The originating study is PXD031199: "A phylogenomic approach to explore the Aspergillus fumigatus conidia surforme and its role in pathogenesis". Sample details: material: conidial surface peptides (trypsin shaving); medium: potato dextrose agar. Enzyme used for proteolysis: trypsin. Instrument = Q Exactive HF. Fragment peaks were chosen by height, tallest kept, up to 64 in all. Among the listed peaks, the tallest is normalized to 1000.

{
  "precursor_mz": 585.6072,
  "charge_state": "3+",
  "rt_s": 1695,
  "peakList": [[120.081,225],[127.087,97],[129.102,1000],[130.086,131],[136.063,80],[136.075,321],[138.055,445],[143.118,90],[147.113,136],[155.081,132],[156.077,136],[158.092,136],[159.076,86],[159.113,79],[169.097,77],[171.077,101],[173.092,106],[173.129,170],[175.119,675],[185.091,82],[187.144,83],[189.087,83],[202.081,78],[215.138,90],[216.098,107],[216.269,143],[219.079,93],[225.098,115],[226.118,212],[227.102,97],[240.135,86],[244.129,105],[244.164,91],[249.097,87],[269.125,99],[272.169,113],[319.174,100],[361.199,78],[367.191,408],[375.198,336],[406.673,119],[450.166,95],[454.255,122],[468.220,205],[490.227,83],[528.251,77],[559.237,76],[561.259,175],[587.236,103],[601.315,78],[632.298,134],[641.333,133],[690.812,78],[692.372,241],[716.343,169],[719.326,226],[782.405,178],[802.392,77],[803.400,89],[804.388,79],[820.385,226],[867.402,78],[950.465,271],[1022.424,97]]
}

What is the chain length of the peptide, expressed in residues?
Residues: 16.

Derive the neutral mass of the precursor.
1753.800 Da, from (m/z − 1.00728) × 3.

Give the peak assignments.
120.081 (F immonium), 158.092 (y1-NH3), 175.119 (y1), 367.191 (b6++), 375.198 (y3), 454.255 (b4-NH3), 468.220 (b8++), 490.227 (y4), 561.259 (y5), 601.315 (b5-NH3), 632.298 (y6), 690.812 (b13++), 716.343 (b6-NH3), 719.326 (y7), 802.392 (b7-H2O), 820.385 (y8), 1022.424 (y10)

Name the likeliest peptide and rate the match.
RRASFDSDTSAADAER
Estimated confidence: 99%